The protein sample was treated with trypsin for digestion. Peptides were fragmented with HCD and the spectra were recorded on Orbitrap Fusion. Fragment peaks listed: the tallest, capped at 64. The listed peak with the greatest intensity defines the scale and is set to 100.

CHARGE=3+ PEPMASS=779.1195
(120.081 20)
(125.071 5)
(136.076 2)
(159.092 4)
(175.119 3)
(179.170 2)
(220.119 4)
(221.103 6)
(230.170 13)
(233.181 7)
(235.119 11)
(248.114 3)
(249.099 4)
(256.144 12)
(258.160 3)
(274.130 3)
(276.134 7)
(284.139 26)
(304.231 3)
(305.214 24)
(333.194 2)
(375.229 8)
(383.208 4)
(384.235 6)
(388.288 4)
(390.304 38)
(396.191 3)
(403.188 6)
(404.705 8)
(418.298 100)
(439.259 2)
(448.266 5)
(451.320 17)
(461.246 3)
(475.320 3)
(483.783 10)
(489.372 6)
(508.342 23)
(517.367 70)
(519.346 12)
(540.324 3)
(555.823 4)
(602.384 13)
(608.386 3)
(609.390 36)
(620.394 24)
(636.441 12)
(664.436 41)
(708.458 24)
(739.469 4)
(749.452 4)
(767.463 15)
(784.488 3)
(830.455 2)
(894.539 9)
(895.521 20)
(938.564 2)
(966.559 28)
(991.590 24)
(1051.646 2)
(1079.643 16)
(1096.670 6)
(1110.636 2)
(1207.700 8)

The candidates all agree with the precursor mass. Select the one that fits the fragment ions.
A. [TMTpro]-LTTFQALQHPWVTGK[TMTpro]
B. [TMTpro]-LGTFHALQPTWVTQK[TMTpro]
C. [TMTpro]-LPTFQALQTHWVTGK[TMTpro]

A, namely [TMTpro]-LTTFQALQHPWVTGK[TMTpro].

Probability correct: 99%
Peak annotations: b1 (418.298), a1 (390.304), y3 (609.390), b6 (966.559), int. PW (284.139), y6 (991.590), tag ion (305.214), b3 (620.394), y4 (708.458), y2 (508.342), imm. F (120.081), b5 (895.521), y1 (451.320), b7 (1079.643), b4 (767.463), b3-H2O (602.384), b2 (519.346), int. PW-CO (256.144), int. HP (235.119), y5 (894.539), b8 (1207.700), int. FQ (276.134), imm. W (159.092), int. PWV (383.208), y7-H2O^2 (555.823), b4-H2O (749.452), a4 (739.469), a7 (1051.646), y7-H2O (1110.636), y5-NH3^2 (439.259), a6 (938.564)